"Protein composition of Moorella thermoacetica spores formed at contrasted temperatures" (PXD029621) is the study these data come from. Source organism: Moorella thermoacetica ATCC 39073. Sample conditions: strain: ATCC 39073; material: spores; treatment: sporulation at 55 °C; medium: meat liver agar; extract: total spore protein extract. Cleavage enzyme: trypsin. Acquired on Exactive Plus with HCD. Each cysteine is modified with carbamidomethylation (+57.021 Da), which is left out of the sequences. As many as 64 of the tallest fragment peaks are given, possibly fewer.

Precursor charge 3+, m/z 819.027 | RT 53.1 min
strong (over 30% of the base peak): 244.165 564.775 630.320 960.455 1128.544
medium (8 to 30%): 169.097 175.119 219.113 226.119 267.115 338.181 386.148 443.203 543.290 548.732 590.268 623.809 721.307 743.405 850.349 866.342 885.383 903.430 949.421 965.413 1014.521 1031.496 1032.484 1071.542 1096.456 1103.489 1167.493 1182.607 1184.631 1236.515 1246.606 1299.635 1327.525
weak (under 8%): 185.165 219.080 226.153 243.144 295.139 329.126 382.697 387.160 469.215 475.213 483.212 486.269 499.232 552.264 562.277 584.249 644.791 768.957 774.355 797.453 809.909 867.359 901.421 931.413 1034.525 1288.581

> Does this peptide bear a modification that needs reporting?
Yes, it has oxidation on M9.

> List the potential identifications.
ASFHFMEVM[Oxidation]ACPAGCLSGGGQPK, probability 98%

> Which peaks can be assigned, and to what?
int. PA (169.097); int. M[Oxidation]A (219.080); int. QP (226.119); y2-18 (226.153); y2 (244.165); int. ACP (329.126); int. CPAG (386.148); b4 (443.203); b8(2+) (475.213); y5 (486.269); int. PAGCL (499.232); y6 (543.290); b9(2+) (548.732); a5 (562.277); y12(2+) (564.775); b10(2+) (584.249); b5 (590.268); y7 (630.320); y13(2+) (644.791); b6 (721.307); y8 (743.405); b7 (850.349); y9 (903.430); b8-18 (931.413); b8 (949.421); y10 (960.455); y11 (1031.496); b9 (1096.456); b10-64 (1103.489); y12 (1128.544); b10 (1167.493); y13 (1288.581); b11 (1327.525)

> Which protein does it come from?
Ferredoxin hydrogenase (Moth_1883, Q2RHA6), residues 369 to 391.

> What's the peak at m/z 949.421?
The ion b8 accounts for m/z 949.421: the first 8 residues (ASFHFMEV), charge 1+.

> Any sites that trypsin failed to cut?
Zero.

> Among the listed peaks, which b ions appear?
b4, b5, b6, b7, b8, b9, b10 and b11.